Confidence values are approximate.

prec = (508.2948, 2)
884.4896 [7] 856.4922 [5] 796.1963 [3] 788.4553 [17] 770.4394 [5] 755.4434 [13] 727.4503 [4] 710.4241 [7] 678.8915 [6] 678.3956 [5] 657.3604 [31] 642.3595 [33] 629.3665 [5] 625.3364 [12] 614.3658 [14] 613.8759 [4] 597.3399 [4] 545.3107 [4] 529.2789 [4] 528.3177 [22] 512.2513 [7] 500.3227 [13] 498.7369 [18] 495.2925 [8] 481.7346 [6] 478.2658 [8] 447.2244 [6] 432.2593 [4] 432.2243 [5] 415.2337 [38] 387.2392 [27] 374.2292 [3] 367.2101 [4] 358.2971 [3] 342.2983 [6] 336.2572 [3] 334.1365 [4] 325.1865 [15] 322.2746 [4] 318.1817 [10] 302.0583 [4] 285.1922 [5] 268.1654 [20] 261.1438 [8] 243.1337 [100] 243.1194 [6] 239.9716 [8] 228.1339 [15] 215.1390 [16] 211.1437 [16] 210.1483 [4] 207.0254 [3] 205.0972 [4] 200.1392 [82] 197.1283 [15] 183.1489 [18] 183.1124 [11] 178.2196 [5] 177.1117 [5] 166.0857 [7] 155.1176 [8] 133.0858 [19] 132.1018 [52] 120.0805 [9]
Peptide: NLPIGFLEL (0.99)
Elemental formula: C49H78N10O13 | Theoretical neutral mass: 1014.5750 Da | Bond coverage: 6 of 8 | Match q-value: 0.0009 | Protein: Integrator complex subunit 15 (INTS15, Q96N11) | Protein's organism: Homo sapiens | Neutral mass: 1014.575 Da
Marked peaks: 120.08 = imm F; 132.10 = y1; 183.15 = int. LP-28; 200.14 = a2; 205.10 = int. GF; 211.14 = int. LP; 228.13 = b2; 243.13 = y2-18; 261.14 = y2; 268.17 = int. PIG; 318.18 = int. IGF; 325.19 = b3; 374.23 = y3; 415.23 = int. PIGF; 447.22 = int. GFLE; 478.27 = b5-17; 495.29 = b5; 528.32 = int. PIGFL; 614.37 = a6; 625.34 = b6-17; 642.36 = b6; 657.36 = int. PIGFLE; 727.45 = a7; 755.44 = b7; 770.44 = y7-18; 788.46 = y7; 856.49 = a8; 884.49 = b8

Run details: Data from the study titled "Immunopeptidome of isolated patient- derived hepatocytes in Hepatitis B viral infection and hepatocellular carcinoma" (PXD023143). Sample: Homo sapiens. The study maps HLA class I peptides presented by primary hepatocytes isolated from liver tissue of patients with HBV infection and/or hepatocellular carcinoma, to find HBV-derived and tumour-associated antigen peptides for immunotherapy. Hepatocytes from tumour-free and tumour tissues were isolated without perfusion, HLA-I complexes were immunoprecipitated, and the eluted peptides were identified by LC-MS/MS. Experimental condition: extract: HLA-I bound peptides (immunoprecipitation). Digestion: none; peptides measured without protease treatment. MS instrument: Orbitrap Fusion Lumos | fragmentation: HCD.